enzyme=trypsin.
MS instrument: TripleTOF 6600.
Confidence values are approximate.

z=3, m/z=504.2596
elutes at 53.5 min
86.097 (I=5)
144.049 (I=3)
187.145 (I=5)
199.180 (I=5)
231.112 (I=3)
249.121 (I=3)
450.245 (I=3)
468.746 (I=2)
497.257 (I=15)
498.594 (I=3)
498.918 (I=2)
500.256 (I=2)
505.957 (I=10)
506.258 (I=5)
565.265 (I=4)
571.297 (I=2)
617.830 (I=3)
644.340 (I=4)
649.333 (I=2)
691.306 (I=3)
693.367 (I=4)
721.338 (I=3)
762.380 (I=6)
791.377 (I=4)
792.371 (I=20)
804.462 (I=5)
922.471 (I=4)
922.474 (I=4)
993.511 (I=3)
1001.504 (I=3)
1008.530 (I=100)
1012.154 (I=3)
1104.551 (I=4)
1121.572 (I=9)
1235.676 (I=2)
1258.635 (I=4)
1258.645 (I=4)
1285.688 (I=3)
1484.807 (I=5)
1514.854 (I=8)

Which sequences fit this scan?
EFLQAGATKDQFR
ID confidence: high, 99%

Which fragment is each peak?
* 497.257 = y9²⁺
* 1121.572 = y10
* 86.097 = immonium L/I
* 922.474 = y8
* 693.367 = y5
* 1104.551 = y10-NH3
* 249.121 = a2
* 617.830 = y11²⁺
* 993.511 = y9
* 450.245 = y3

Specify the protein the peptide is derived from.
DNA-directed RNA polymerase subunit beta (rpoB, Q3K5Y1), residues 37 to 49.